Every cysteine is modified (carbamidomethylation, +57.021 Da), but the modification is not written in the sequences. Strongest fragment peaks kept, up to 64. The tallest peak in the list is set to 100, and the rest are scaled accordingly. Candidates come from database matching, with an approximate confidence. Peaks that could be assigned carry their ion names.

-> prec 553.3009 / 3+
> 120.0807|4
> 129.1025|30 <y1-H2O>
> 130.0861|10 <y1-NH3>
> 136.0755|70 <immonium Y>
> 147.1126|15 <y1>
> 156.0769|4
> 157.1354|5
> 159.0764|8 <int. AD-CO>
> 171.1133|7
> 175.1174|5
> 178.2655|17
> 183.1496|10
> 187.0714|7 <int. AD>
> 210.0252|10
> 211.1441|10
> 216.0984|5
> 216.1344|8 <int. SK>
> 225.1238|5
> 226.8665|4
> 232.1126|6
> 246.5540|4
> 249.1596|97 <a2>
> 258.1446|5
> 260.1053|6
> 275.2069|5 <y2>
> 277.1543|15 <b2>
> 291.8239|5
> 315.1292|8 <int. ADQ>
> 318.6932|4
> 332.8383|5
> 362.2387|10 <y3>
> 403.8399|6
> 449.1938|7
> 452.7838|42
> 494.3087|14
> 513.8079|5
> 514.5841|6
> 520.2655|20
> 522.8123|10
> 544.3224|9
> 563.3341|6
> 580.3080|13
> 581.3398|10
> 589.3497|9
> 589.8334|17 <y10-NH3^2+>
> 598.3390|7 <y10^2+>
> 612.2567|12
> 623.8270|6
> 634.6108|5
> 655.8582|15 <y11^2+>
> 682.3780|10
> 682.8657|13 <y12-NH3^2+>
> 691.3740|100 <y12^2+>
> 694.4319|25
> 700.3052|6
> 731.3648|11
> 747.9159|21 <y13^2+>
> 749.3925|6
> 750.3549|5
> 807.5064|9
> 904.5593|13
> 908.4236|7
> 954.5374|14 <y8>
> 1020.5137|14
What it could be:
1) YIADQLDHLNISKK (99%)
Mods: none; Matched intensity: 53%; Cleavages seen: 8 of 13; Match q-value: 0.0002; Species: Mus musculus; Stretches of unproven order: Q5-L6, D7-I11

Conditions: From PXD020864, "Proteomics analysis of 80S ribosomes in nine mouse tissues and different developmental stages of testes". The specimen is from Mus musculus. The proteins were cleaved with trypsin. Instrument: Orbitrap Fusion Lumos, HCD.